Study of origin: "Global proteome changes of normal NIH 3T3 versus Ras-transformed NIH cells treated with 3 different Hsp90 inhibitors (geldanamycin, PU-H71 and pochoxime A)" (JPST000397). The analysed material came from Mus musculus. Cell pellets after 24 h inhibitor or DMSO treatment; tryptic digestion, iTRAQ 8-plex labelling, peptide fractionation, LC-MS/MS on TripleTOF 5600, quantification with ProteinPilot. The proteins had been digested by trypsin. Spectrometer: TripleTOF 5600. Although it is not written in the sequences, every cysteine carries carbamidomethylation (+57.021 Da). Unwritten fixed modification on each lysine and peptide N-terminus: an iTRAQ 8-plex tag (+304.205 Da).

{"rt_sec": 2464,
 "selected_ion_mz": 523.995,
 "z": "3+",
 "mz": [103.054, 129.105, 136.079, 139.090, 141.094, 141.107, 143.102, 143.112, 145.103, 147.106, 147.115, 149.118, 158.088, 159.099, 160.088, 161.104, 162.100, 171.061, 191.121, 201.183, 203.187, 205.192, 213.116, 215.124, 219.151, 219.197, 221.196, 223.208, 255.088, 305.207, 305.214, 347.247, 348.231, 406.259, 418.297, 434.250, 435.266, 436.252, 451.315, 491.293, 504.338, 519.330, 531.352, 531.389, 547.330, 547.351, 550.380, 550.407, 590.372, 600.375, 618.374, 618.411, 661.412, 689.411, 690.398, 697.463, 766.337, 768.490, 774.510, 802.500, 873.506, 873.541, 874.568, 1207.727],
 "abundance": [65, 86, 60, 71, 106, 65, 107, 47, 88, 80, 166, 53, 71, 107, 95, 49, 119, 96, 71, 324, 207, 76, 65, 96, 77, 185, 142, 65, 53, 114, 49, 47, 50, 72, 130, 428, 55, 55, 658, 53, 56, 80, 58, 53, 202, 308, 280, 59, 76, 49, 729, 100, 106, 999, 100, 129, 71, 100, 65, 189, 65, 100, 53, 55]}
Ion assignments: 451.32 -> y1 +K, 550.38 -> y2 +V, 697.46 -> y3 +F, 768.49 -> y4 +A, 434.25 -> b1 +E, 547.33 -> b2 +L, 618.37 -> b3 +A, 689.41 -> b4 +A, 802.50 -> b5 +I, 873.54 -> b6 +A, 600.38 -> b3-H2O, 406.26 -> a1, 590.37 -> a3, 661.41 -> a4, 305.21 -> tag ion
Match: ELAAIAFVK
Assignment confidence: high
Elemental formula: C60[13C]14H124N16[15N]2O18; Calculated mass: 1568.9751 Da; Share of listed intensity explained: 48%; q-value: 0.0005; Measured neutral mass: 1568.963 Da; Order not fixed by the main ion series: none